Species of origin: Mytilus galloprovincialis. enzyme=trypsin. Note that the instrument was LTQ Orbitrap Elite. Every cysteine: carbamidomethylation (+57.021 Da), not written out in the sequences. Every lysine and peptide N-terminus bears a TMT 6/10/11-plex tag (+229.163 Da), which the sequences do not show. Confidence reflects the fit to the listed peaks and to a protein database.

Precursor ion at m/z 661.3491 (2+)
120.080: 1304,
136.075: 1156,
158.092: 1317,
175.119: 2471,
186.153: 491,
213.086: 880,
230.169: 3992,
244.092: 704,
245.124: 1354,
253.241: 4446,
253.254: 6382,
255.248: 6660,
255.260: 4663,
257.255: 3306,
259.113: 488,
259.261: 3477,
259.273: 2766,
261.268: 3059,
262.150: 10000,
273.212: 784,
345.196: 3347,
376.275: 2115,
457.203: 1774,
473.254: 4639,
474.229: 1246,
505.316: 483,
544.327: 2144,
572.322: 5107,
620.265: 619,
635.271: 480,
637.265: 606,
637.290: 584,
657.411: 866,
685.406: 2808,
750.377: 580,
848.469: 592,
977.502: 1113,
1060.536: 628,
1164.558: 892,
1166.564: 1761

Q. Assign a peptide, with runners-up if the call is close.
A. DQVIYPDSR - high

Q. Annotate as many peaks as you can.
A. 175.119 is y1 | 262.150 is y2 | 474.229 is y4 | 637.290 is y5 | 750.377 is y6 | 977.502 is y8 | 345.196 is b1 | 473.254 is b2 | 572.322 is b3 | 685.406 is b4 | 848.469 is b5 | 158.092 is y1-NH3 | 245.124 is y2-NH3 | 457.203 is y4-NH3 | 620.265 is y5-NH3 | 544.327 is a3 | 657.411 is a4 | 213.086 is int PD | 136.075 is imm(Y) | 230.169 is cleaved tag

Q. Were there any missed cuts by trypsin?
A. Missed cleavages: none.

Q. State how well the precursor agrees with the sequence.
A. The expected m/z is 661.3511, making the error -3.0 ppm.

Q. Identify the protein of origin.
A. ATP-binding cassette, subfamily D (ALD), member 3 (MGAL_10B049495, A0A8B6FRN5), residues 518 to 526.

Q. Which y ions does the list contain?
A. y1, y2, y4, y5, y6 and y8.